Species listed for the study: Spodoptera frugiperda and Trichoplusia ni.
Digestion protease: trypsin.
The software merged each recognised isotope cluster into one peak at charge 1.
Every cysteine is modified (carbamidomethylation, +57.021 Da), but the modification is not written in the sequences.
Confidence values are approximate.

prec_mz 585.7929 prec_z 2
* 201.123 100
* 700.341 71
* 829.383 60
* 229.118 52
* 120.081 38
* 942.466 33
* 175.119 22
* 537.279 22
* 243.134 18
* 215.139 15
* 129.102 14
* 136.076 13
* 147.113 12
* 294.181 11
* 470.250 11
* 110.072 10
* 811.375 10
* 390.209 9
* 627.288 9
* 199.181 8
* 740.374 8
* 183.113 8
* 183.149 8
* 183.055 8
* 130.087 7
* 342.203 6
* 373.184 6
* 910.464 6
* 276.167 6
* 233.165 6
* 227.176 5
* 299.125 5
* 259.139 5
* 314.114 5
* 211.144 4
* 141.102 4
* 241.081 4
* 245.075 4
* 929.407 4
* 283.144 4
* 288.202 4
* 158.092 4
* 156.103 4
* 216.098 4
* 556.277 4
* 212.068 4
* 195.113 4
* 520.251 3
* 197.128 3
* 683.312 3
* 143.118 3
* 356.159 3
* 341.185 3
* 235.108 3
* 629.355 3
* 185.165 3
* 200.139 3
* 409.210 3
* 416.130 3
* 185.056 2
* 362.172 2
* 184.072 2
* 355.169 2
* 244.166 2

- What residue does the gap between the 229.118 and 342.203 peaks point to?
  The step is 113.085; leucine or isoleucine (L/I) has residue mass 113.084 and matches it.

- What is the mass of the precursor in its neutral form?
  Neutral mass = 2 × (m/z − 1.00728) = 1169.571 Da.

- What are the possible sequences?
  #1 DLLEYFNTR	99%

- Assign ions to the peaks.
  imm F	120.081
imm Y	136.076
y1-NH3	158.092
y1	175.119
int LL-CO	199.181
a2	201.123
int LE-CO	215.139
int NT	216.098
int LL	227.176
b2	229.118
int LE	243.134
y2-NH3	259.139
y2	276.167
b3	342.203
y3-NH3	373.184
y3	390.209
y4-NH3	520.251
y4	537.279
y5-NH3	683.312
y5	700.341
y6-H2O	811.375
y6	829.383
y7	942.466

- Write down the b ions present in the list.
  b2 and b3.